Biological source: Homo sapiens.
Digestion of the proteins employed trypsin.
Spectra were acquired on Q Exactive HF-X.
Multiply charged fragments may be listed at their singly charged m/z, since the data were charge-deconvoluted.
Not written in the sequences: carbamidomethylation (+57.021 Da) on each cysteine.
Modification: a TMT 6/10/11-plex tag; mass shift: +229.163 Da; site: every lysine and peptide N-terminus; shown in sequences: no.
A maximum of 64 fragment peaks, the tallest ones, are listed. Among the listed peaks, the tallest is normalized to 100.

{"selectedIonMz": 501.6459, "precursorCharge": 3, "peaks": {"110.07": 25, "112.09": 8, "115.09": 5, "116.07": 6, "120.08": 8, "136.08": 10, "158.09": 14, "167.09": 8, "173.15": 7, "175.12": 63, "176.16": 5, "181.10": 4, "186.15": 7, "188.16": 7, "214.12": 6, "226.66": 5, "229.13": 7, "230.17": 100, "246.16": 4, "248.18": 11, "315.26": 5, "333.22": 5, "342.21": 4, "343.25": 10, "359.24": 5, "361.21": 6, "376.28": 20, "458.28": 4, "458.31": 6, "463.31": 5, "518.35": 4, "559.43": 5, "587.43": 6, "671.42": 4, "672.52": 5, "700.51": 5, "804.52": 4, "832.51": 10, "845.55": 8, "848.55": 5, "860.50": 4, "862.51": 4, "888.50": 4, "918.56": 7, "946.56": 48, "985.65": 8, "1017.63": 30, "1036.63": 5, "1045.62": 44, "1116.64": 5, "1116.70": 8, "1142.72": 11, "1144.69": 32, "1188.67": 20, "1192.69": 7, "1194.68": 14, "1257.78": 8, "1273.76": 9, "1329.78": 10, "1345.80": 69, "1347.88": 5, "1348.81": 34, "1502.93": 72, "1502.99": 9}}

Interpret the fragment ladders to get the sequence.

The 3+ precursor ion, m/z 501.6459, has neutral mass 1501.916 Da.

Series: y; read from: C-terminus; start: water plus a proton (19.018):
y1 175.12: +156.10 = R
y2 246.16: +71.04 = A
y3 359.24: +113.08 = L/I
y4 458.31: +99.07 = V
y6 671.42: +213.11 = a gap (could be G + R, or N + V, in either order)
y8 1142.72: +471.30 = a gap (could be K(+229.16) + N, in either order)
Step from the final y ion to the whole peptide (MH+): 360.20 = M with the terminal +229.16

For the b series, read from the N-terminus and start from a proton (1.007):
b1 361.21: +360.20 = M with the terminal +229.16
b3 832.51: +471.30 = a gap (could be K(+229.16) + N, in either order)
b4 946.56: +114.05 = N
b5 1045.62: +99.06 = V
b6 1144.69: +99.07 = V
b7 1257.78: +113.09 = L/I
Gap from the last b ion to MH+ - H2O: 227.13 = a gap (could be A + R, or L/I + N, or Q + V, in either order)

These steps get as far as M(471.30 Da)NVVLAR, leaving the gaps open. L stands for leucine or isoleucine, which have the same mass.

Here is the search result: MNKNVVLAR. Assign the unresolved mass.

Gap 471.30 -> NK[+229.1629] (471.301)
Whole peptide: calculated 1501.917 Da, measured 1501.916.

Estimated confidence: 0.99
Marked peaks: 230.17: whole tag; 1502.93: p; 175.12: y1; 946.56: b4; 1045.62: b5; 1144.69: b6; 1017.63: a5; 158.09: y1-NH3; 1142.72: y8; 832.51: b3; 1116.70: a6; 112.09: immonium R-NH3; 1257.78: b7; 229.13: y2-NH3; 918.56: a4; 458.31: y4; 361.21: b1; 359.24: y3; 333.22: a1; 671.42: y6; 804.52: a3; 246.16: y2; 342.21: y3-NH3